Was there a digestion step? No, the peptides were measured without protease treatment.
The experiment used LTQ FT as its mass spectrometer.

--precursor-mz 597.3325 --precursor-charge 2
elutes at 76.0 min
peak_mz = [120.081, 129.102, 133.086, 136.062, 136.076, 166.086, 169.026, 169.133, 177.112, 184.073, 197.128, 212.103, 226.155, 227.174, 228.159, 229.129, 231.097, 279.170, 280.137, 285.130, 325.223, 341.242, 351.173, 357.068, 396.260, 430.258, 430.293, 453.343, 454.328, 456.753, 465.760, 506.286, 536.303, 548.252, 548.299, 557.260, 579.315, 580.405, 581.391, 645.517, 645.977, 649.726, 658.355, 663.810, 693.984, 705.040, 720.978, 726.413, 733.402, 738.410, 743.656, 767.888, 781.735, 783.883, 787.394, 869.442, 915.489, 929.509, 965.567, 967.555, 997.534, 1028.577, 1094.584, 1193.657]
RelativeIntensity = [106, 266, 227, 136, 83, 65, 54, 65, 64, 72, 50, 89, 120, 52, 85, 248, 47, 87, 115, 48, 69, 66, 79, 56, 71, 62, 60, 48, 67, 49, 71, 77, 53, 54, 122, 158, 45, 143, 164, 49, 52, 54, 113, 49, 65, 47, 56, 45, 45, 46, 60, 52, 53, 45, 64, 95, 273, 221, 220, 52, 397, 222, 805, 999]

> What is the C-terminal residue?
Residue: phenylalanine (F).

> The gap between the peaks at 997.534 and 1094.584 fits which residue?
The interval measures 97.050 and matches proline (P), residue mass 97.053.

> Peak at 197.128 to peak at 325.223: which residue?
The distance between the peaks is 128.095, which fits the residue mass of lysine (K), 128.095.

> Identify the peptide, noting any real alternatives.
{"VPKAFDEKLF": "99%"}

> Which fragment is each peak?
imm(F) at 120.08 | y1 at 166.09 | a2 at 169.13 | b2 at 197.13 | y2 at 279.17 | b3 at 325.22 | b4 at 396.26 | y4 at 536.30 | b6 at 658.36 | b7 at 787.39 | y7 at 869.44 | b8 at 915.49 | y8 at 997.53 | b9 at 1028.58 | y9 at 1094.58 | parent at 1193.66